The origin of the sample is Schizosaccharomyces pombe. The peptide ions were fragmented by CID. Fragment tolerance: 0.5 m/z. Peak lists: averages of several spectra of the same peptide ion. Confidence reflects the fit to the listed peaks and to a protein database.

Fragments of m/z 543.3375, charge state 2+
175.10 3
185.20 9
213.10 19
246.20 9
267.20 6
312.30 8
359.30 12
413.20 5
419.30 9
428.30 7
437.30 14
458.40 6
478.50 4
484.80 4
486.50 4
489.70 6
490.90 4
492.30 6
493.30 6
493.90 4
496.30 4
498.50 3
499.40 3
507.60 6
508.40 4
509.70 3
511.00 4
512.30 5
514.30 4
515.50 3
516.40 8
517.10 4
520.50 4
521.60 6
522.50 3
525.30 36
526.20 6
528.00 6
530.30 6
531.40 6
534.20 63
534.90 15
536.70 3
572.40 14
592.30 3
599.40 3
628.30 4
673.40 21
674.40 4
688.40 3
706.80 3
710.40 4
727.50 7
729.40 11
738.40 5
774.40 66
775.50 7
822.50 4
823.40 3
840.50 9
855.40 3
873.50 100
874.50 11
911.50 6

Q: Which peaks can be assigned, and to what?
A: [(175.10, "y1"), (246.20, "y2"), (359.30, "y3"), (458.40, "y4"), (572.40, "y5"), (673.40, "y6"), (774.40, "y7"), (873.50, "y8"), (437.30, "y8++"), (213.10, "b2"), (312.30, "b3"), (413.20, "b4"), (514.30, "b5"), (628.30, "b6"), (727.50, "b7"), (840.50, "b8"), (911.50, "b9"), (496.30, "b5-H2O"), (710.40, "b7-NH3"), (822.50, "b8-H2O"), (185.20, "a2"), (534.20, "p-H2O++"), (674.40, "y6 13C"), (775.50, "y7 13C"), (874.50, "y8 13C")]

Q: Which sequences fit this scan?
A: VLVTTNVIAR, firm

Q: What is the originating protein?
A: ATP-dependent RNA helicase dbp5 (dbp5, Q09747), residues 405 to 414.

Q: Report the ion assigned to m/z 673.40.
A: The ion at m/z 673.40 is y6, corresponding to the last 6 residues (TNVIAR), charge 1+.